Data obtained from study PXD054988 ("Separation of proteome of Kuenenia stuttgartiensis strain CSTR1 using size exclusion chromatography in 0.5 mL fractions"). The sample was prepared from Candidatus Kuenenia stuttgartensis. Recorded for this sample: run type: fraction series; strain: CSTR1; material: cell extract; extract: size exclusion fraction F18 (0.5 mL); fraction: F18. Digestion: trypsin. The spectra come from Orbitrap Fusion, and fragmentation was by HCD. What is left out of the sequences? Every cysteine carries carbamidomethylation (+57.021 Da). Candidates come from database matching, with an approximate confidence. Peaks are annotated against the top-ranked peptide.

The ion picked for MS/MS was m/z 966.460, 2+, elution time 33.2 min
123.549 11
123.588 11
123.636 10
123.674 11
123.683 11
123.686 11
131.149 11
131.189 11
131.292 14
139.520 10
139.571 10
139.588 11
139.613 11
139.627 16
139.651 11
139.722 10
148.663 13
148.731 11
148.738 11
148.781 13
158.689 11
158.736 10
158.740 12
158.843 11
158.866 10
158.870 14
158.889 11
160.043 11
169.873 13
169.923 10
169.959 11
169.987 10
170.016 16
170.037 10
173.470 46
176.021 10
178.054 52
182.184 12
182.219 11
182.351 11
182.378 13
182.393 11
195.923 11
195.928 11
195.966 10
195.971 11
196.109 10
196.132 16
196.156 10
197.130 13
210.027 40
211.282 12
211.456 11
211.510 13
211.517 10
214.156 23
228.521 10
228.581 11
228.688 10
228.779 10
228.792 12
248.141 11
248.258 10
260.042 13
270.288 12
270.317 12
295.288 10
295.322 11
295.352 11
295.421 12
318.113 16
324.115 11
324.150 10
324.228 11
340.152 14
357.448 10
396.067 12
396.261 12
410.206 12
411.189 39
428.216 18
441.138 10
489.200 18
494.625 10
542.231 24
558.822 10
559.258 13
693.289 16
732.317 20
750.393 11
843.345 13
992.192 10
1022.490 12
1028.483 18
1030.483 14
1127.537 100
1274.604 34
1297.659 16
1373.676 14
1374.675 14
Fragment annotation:
214.16,a2
318.11,internal DAM
340.15,b3-NH3
410.21,b4-H2O
411.19,b4-NH3
428.22,b4
542.23,b5-NH3
559.26,b5
732.32,y7
843.35,y8-NH3
1030.48,y10
1127.54,y11
1274.60,y12
1373.68,y13
1374.68,y13 isotope
Best candidate: QIDAMVFPGIQGGPFMHS (confidence 0.90)
Calculated monoisotopic mass: 1930.9070 Da
Matched intensity: 25%
Bond coverage: 6 of 17
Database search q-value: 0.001
Source protein: Serine hydroxymethyltransferase (glyA, A0A2C9CE24)
Position in protein: 245-262
Protein's organism: Kuenenia stuttgartiensis
Observed mass: 1930.905 Da
Specificity: one end was not made by the enzyme